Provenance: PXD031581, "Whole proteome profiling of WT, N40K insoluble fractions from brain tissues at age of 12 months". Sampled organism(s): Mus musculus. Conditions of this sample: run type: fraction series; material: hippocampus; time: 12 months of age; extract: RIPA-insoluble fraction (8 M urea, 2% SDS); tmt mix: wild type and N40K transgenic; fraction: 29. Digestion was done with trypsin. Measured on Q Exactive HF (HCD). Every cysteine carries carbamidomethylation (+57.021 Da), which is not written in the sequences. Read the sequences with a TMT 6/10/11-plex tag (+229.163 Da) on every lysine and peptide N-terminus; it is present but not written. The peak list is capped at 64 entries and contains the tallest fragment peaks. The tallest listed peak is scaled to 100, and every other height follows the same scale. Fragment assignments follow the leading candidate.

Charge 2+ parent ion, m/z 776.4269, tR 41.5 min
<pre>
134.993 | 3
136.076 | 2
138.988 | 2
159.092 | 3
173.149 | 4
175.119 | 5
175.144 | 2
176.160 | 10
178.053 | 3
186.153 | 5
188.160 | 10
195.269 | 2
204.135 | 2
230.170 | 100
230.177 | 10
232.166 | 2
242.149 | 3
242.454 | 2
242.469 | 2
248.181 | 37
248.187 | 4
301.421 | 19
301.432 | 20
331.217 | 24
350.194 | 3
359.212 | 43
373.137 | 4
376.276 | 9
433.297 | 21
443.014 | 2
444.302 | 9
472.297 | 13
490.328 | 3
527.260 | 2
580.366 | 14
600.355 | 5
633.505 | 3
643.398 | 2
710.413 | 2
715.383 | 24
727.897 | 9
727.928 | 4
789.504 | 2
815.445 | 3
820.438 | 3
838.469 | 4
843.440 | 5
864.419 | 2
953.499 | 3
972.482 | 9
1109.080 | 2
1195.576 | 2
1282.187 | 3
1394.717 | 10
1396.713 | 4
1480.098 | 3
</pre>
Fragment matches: 376.276 y1, 433.297 y2, 580.366 y3, 359.212 b1, 472.297 b2, 600.355 b3, 715.383 b4, 843.440 b5, 972.482 b6, 820.438 y5-NH3, 331.217 a1, 444.302 a2, 815.445 a5, 373.137 int DQE, 230.170 whole tag
Best hit: ELQDQEFGK (very high)
PTMs: only the fixed ones | Chemical formula: C63[13C]8H112N14[15N]2O22 | Theoretical neutral mass: 1550.8346 Da | Precursor error: +3.0 ppm | Matched intensity: 56% | Source protein: 182 kDa tankyrase-1-binding protein (Tnks1bp1, P58871) | Protein positions: 855-863 | Species: Mus musculus | Neutral mass: 1550.839 Da | Order not fixed by the main ion series: none